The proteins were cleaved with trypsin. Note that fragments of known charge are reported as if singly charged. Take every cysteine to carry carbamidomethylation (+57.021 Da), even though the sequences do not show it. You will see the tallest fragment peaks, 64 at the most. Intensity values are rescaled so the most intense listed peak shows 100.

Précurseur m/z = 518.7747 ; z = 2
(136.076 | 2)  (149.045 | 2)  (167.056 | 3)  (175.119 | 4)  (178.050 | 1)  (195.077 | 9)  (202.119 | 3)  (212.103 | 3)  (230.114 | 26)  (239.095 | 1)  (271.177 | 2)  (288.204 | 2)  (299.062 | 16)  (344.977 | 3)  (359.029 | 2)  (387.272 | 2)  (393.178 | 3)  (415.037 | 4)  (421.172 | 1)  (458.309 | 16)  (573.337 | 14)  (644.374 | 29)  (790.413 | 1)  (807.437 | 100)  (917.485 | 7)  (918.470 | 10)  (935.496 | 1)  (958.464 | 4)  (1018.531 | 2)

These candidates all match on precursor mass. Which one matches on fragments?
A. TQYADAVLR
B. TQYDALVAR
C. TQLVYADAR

Choice A (TQYADAVLR).

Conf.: almost certain
Annotated peaks:
mz,ion
136.076,Imm-Y
175.119,y1
202.119,a2
212.103,b2-H2O
230.114,b2
271.177,y2-NH3
288.204,y2
387.272,y3
393.178,b3
421.172,internal YADA
458.309,y4
573.337,y5
644.374,y6
790.413,y7-NH3
807.437,y7
917.485,y8-H2O
918.470,y8-NH3
935.496,y8